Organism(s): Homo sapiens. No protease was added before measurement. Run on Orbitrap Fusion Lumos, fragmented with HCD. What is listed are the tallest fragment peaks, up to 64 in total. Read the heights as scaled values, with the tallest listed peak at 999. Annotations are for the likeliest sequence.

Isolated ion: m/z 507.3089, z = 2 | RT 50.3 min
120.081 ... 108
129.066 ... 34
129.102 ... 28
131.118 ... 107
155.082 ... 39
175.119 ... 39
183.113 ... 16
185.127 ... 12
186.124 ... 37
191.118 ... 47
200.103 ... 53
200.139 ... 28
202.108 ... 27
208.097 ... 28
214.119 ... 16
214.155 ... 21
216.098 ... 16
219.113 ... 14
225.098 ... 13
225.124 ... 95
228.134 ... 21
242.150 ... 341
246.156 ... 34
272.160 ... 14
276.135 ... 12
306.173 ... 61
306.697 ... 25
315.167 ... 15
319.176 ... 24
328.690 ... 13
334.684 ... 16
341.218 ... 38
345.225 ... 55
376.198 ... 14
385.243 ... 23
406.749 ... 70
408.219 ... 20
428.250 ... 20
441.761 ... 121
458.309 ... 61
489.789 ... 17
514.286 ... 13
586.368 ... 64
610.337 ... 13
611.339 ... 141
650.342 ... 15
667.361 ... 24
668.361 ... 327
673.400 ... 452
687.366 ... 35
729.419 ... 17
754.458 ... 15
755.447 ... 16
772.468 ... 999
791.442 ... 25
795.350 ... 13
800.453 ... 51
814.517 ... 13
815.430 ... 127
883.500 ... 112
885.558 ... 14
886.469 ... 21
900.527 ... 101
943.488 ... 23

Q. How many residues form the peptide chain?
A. Peptide length = 9 residues.

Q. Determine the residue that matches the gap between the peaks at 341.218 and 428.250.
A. For a gap of 87.032, the match is serine (S), with residue mass 87.032.

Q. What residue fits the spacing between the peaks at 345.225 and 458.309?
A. The gap amounts to 113.084; the matching residue is leucine or isoleucine (L/I) at residue mass 113.084.

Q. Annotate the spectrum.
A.
ion	m/z
y1+	175.12
internal QV-CO	200.14
a2+	214.16
internal SQ	216.10
b2-NH3+	225.12
internal QV	228.13
b2+	242.15
y2+	246.16
internal QVS	315.17
y6-NH3++	328.69
b3+	341.22
y3+	345.23
b4+	428.25
y8-H2O++	441.76
y4+	458.31
y5+	586.37
y6+	673.40
y7-H2O+	754.46
y7-NH3+	755.45
y7+	772.47
y8-NH3+	883.50
y8+	900.53

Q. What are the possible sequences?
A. IQVSQIVAR (confident)